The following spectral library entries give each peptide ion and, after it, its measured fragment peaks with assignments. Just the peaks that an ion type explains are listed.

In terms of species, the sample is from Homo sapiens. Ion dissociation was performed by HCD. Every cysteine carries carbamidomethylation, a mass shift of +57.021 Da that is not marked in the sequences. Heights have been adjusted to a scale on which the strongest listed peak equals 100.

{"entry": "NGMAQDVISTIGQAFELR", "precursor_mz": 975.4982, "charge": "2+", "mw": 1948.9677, "ms2": [[172.073, 9, "b2"], [175.120, 17, "y1"], [275.118, 3, "a3"], [288.205, 18, "y2"], [303.114, 34, "b3"], [315.131, 7, "int(AQD)"], [343.162, 2, "int(QDV)"], [357.122, 3, "b4-NH3"], [374.154, 15, "b4"], [414.201, 3, "int(AQDV)"], [417.249, 21, "y3"], [485.187, 4, "b5-NH3"], [502.212, 8, "b5"], [564.317, 22, "y4"], [599.231, 2, "b6-H2O"], [617.239, 18, "b6"], [635.359, 26, "y5"], [688.313, 4, "a7"], [698.298, 4, "b7-H2O"], [699.283, 18, "b7-NH3"], [716.304, 24, "b7"], [746.381, 3, "y6-NH3"], [763.410, 13, "y6"], [811.383, 3, "b8-H2O"], [812.374, 14, "b8-NH3"], [820.436, 100, "y7"], [824.442, 3, "y15(2+)"], [829.395, 22, "b8"], [916.433, 4, "b9"], [933.524, 27, "y8"], [966.489, 4, "prec-H2O(2+)"], [966.972, 7, "prec-NH3(2+)"], [999.470, 6, "b10-H2O"], [1034.568, 22, "y9"], [1112.554, 9, "b11-H2O"], [1121.604, 88, "y10"], [1234.685, 50, "y11"], [1333.765, 10, "y12"], [1386.696, 3, "b14"], [1448.780, 18, "y13"], [1576.831, 9, "y14"], [1647.885, 9, "y15"]]}
ID confidence: very high

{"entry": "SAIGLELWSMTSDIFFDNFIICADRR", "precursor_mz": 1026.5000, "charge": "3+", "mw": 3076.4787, "ms2": [[120.081, 9, "immonium F"], [131.081, 4, "a2"], [143.118, 9, "int(IG-CO)"], [159.077, 4, "b2"], [171.113, 22, "int(IG)"], [175.119, 16, "y1"], [243.133, 6, "int(LE)"], [254.149, 5, "b3-H2O"], [272.161, 6, "b3"], [300.156, 19, "int(GLE)"], [301.184, 5, "a4"], [304.112, 5, "int(TSD)"], [311.171, 25, "b4-H2O"], [329.183, 25, "b4"], [331.219, 31, "y2"], [413.238, 16, "int(IGLE)"], [414.269, 6, "a5"], [424.258, 5, "b5-H2O"], [442.266, 7, "b5"], [553.297, 20, "b6-H2O"], [571.308, 20, "b6"], [582.801, 19, "y9(2+)"], [787.381, 7, "y12(2+)"], [843.920, 33, "y13(2+)"], [944.951, 5, "y15(2+)"], [995.470, 18, "y16(2+)"], [995.980, 29, "y16(2+) isotope"], [1060.995, 22, "y17(2+)"], [1104.510, 82, "y18(2+)"], [1164.586, 18, "y9"], [1197.559, 62, "y19(2+)"], [1198.053, 100, "y19(2+) isotope"], [1254.091, 39, "y20(2+)"], [1318.621, 23, "y21(2+)"], [1319.126, 42, "y21(2+) isotope"], [1403.664, 20, "y23(2+)"]]}
ID confidence: very high

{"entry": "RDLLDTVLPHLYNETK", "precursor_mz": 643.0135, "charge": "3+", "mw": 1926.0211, "ms2": [[102.055, 15, "immonium E"], [110.072, 21, "immonium H"], [129.103, 65, "y1-H2O"], [130.087, 24, "y1-NH3"], [136.076, 14, "immonium Y"], [147.113, 33, "y1"], [173.129, 10, "int(TV-CO)"], [183.150, 28, "int(LP-CO)"], [201.124, 13, "int(TV)"], [207.125, 26, "int(PH-CO)"], [211.145, 11, "int(LP)"], [230.150, 7, "y2-H2O"], [235.120, 40, "int(PH)"], [244.093, 7, "int(NE)"], [248.161, 68, "y2"], [251.151, 7, "int(HL)"], [342.204, 28, "int(DLL)"], [348.203, 8, "int(LPH)"], [377.202, 7, "y3"], [498.304, 9, "b4"], [613.333, 60, "b5"], [654.313, 33, "y5"], [696.369, 12, "b6-H2O"], [714.381, 73, "b6"], [754.354, 12, "int(PHLYNE)"], [767.395, 49, "y6"], [785.451, 17, "a7"], [795.441, 8, "b7-H2O"], [813.450, 100, "b7"], [898.539, 37, "a8"], [904.457, 23, "y7"], [926.536, 96, "b8"], [1001.510, 97, "y8"], [1114.588, 6, "y9"]]}
ID confidence: high